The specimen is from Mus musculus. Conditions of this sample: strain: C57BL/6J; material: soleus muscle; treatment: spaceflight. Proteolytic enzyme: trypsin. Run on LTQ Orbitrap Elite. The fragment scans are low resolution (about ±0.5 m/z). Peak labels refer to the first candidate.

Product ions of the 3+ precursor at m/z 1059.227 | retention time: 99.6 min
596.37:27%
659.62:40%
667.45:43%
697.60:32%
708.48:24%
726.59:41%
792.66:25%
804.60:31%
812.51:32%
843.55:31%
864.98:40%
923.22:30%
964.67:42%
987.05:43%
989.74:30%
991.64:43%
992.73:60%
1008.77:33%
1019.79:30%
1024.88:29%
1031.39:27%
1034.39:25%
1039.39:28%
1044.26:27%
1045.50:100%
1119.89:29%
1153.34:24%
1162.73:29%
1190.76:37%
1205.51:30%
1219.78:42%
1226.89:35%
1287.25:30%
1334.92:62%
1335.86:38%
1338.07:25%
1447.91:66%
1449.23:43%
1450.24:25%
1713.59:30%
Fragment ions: 596.37 (y4), 667.45 (y5), 708.48 (b8-H2O), 726.59 (b8), 792.66 (b17-H2O++), 804.60 (y6), 864.98 (y16++), 964.67 (y28+++), 991.64 (b11), 1119.89 (y9), 1219.78 (b13), 1334.92 (b14), 1335.86 (b14 isotope), 1447.91 (b15)
Top candidate: VADALANAAGHLDDLPGALSALSDLHAHK[+43.0058]LR (prob. 0.35)
Neutral mass: 3174.659 Da